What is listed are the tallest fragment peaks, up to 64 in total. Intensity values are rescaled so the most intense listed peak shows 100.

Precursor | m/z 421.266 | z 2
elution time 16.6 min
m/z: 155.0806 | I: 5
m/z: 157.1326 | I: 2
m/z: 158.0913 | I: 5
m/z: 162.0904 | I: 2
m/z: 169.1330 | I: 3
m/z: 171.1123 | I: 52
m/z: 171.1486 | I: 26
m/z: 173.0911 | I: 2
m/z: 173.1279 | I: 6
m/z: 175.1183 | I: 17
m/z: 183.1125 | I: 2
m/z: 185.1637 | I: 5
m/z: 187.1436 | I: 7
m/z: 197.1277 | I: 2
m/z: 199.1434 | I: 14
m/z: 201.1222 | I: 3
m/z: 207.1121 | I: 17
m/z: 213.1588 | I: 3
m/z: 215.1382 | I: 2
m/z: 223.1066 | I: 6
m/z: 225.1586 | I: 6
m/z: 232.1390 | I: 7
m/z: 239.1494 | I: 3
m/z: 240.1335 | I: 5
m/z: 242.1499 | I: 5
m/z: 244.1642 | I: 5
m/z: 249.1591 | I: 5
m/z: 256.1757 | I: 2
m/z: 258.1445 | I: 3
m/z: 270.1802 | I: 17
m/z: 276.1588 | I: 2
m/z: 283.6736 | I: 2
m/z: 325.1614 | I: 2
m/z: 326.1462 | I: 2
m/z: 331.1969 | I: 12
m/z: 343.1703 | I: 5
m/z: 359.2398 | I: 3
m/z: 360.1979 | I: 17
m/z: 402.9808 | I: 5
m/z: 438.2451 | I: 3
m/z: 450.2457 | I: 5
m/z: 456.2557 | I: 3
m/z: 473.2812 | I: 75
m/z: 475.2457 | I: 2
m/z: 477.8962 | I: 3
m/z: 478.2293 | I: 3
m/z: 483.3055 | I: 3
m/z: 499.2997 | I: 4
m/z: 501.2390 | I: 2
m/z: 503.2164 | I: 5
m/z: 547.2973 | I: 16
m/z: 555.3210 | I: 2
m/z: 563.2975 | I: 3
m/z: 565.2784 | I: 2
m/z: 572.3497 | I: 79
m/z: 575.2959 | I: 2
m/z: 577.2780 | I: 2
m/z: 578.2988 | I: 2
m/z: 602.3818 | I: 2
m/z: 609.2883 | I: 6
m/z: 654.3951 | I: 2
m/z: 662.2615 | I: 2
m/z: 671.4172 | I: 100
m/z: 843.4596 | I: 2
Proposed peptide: AVVVLQGR (confidence 0.99)
Modifications: none
Theoretical neutral mass: 840.5181 Da
Explained intensity: 70%
Precursor neutral mass: 840.517 Da
Stretches of unproven order: A1-V2
Peak identities: y1-NH3 = 158.09, b2 = 171.11, VV-CO internal = 171.15, y1 = 175.12, VL-CO internal = 185.16, VV internal = 199.14, VL internal = 213.16, y2 = 232.14, LQ internal = 242.15, b3 = 270.18, y3-NH3 = 343.17, y3 = 360.20, y4-NH3 = 456.26, y4 = 473.28, y5-NH3 = 555.32, y5 = 572.35, y6-NH3 = 654.40, y6 = 671.42

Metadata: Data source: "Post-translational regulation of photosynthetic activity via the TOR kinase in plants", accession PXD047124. In terms of species, the sample is from Nicotiana benthamiana. Conditions of this sample: material: leaf. Proteins were cut into peptides with trypsin. Tandem mass spectra were obtained on Q Exactive by means of HCD fragmentation.